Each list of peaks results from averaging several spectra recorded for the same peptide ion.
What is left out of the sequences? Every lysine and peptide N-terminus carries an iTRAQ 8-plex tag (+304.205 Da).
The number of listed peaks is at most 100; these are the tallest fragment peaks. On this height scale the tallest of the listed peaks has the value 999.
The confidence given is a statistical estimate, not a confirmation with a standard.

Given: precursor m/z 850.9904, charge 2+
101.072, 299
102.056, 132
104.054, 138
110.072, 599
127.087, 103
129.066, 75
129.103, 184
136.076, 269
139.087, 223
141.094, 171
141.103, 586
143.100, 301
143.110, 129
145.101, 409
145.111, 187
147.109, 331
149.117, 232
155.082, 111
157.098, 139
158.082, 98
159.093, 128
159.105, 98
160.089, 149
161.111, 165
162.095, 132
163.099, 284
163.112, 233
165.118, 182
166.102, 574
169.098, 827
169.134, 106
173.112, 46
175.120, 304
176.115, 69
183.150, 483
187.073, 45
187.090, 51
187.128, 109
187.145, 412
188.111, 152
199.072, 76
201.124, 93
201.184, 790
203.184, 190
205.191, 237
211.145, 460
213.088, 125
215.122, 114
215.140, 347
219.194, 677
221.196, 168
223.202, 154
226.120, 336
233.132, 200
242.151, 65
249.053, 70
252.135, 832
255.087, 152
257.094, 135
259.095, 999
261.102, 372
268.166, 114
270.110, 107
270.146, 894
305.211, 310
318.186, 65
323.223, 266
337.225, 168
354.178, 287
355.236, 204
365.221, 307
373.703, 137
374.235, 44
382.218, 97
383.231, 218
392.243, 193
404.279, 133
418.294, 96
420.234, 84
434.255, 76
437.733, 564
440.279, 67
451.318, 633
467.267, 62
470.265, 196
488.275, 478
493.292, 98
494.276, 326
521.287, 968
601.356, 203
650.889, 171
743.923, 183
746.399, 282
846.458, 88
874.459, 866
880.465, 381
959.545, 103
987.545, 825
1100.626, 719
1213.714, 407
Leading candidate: SEPQQIIIPATLS - 99%
Mods: only the fixed ones
Source protein: HTH-type transcriptional regulator TreR (treR, P36673)
Location: 303-315
Protein's organism: Escherichia coli
Order taken from the database: P3-Q4, P9-S13
Peak annotations:
101.072	imm(Q)
102.056	imm(E)
201.124	y2-H2O
305.211	intact tag
392.243	b1
470.265	y5-H2O
488.275	y5
493.292	a2
521.287	b2
601.356	y6
746.399	b4
846.458	a5
874.459	b5
959.545	a6
987.545	b6
1100.626	b7
1213.714	b8

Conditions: Sample: Escherichia coli. Method used for fragmentation: HCD.